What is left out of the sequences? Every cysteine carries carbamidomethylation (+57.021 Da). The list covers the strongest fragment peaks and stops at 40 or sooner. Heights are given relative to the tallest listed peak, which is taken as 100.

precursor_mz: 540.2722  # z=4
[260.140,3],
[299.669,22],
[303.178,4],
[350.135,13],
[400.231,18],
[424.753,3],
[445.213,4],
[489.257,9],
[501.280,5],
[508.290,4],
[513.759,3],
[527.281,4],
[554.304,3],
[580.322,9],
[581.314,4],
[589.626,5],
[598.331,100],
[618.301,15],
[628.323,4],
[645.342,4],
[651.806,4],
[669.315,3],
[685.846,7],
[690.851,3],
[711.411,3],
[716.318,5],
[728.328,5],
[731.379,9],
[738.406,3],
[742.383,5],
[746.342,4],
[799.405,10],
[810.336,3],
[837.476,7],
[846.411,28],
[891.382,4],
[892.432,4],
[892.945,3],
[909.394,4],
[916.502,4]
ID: ATTTWNIDTTHSAIHFSVR (90%)
Calculated monoisotopic mass: 2157.0603 Da | Precursor mass error: -0.3 ppm | Source protein: YceI-like family protein (MXAN_4355, Q1D495) | Protein positions: 2-20 | Organism: Myxococcus xanthus | Measured neutral mass: 2157.060 Da | Order not shown by the fragments: A1-T4, S12-I14, F16-R19
Explained peaks: y4 = 508.290; y5 = 645.342; y8 = 916.502; y9++ = 527.281; y11++ = 628.323; y12++ = 685.846; y13++ = 742.383; y14++ = 799.405; y15++ = 892.432
Probable second peptide in the scan: LMEAVDSYIPTPQR/3 at m/z 540.61, with y2 = 303.178; y3 = 400.231; b4 = 445.213; y5 = 598.331; y6 = 711.411; b8 = 909.394

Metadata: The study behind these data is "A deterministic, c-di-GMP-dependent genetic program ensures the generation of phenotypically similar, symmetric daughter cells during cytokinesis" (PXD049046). Sample organism: Myxococcus xanthus. Conditions of this sample: material: cells; treatment: biotin 100 µM and cephalexin 35 µg/ml; time: 4 h; medium: 1% CTT liquid medium; extract: streptavidin enrichment of biotinylated proteins, on-bead tryptic digest. Peptides were produced with trypsin as the protease. Acquisition: HCD on Orbitrap Exploris 480.